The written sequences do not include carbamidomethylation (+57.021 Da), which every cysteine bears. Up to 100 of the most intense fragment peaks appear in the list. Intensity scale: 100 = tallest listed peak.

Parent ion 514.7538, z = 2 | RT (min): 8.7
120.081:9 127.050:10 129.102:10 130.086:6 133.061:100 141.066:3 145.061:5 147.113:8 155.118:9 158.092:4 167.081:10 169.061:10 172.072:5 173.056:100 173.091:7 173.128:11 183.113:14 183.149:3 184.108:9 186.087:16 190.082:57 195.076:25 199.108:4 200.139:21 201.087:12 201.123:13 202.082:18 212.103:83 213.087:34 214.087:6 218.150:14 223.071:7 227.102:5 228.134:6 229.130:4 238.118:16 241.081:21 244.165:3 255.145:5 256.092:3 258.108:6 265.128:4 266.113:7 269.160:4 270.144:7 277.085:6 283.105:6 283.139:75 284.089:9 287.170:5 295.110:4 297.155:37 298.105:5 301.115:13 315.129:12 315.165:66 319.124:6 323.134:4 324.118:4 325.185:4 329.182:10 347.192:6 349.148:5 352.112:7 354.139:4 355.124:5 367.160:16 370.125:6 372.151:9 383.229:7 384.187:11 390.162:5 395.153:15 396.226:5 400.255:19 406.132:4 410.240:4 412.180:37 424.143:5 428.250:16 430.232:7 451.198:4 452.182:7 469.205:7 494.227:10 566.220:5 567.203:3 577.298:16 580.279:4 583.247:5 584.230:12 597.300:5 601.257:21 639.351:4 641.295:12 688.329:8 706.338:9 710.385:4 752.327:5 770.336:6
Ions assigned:
133.061 → y1 +N
190.082 → y2 +G
319.124 → y3 +E
390.162 → y4 +A
601.257 → y6 +PN
201.123 → b2 +LS
315.165 → b3 +N
428.250 → b4 +L
639.351 → b6 +PN
710.385 → b7 +A
172.072 → y2-H2O
173.056 → y2-NH3
301.115 → y3-H2O
372.151 → y4-H2O
583.247 → y6-H2O
584.230 → y6-NH3
183.113 → b2-H2O
297.155 → b3-H2O
410.240 → b4-H2O
173.128 → a2
287.170 → a3
400.255 → a4
258.108 → int(AEG)
283.139 → int(PNA)
315.129 → int(NAE)
325.185 → int(NLP)
396.226 → int(LPNA)
412.180 → int(PNAE)
469.205 → int(PNAEG)
ID: LSNLPNAEGN - 99%
PTMs: none; Molecular formula: C42H69N13O17; Theoretical neutral mass: 1027.4934 Da; Precursor mass error: -0.4 ppm; Explained intensity: 50%; Backbone bonds with an ion: 7 of 9; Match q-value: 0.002; Precursor neutral mass: 1027.493 Da; Peptide ends: one end was not made by the enzyme

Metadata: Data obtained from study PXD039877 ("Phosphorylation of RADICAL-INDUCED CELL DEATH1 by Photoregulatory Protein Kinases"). The sample analysed here came from Arabidopsis thaliana. The sample: material: recombinant GST-RCD1 protein; treatment: in vitro kinase assay with GST-PPK4; extract: TiO2 phosphopeptide enrichment. The proteins were cleaved with trypsin. Note that the data were acquired on Q Exactive HF with HCD fragmentation.